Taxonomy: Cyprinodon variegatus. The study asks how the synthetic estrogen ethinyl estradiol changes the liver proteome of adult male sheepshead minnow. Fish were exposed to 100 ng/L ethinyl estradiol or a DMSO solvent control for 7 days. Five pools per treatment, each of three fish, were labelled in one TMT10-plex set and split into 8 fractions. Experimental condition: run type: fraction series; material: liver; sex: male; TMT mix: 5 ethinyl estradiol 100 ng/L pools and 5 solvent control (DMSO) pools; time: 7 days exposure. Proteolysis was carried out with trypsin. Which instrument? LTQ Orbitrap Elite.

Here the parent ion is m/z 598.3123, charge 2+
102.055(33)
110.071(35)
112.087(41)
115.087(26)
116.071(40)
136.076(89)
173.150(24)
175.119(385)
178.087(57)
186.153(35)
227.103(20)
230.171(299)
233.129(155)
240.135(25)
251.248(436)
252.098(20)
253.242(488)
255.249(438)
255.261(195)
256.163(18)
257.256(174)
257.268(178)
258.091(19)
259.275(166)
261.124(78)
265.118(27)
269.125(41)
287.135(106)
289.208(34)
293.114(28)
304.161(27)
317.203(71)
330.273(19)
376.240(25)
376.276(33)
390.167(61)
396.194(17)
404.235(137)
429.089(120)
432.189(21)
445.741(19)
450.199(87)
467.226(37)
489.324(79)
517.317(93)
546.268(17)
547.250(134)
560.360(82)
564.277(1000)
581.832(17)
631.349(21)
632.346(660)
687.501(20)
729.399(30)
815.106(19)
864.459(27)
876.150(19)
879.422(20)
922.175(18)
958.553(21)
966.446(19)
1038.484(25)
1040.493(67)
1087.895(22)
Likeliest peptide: (tmt)-SSLDPYER (high, 99%)
Error: +1.4 ppm | Share of listed intensity explained: 55% | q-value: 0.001 | From protein: RNA binding motif protein 4.3 (A0A3Q2GF27) | Species: Cyprinodon variegatus | Observed mass: 1194.610 Da | Peptide ends: one end was not made by the enzyme | Order not shown by the fragments: none
What each peak is: 564.277: y4, 632.346: b4, 175.119: y1, 230.171: intact tag, 233.129: int PY-CO, 404.235: b2, 547.250: y4-NH3, 287.135: y2-NH3, 517.317: b3, 136.076: immonium Y, 450.199: y3-NH3, 489.324: a3, 261.124: int PY, 317.203: b1, 390.167: int PYE, 112.087: immonium R-NH3, 467.226: y3, 289.208: a1, 102.055: immonium E, 729.399: b5, 293.114: int YE, 265.118: int YE-CO, 304.161: y2, 376.240: a2, 879.422: y7, 546.268: y4-H2O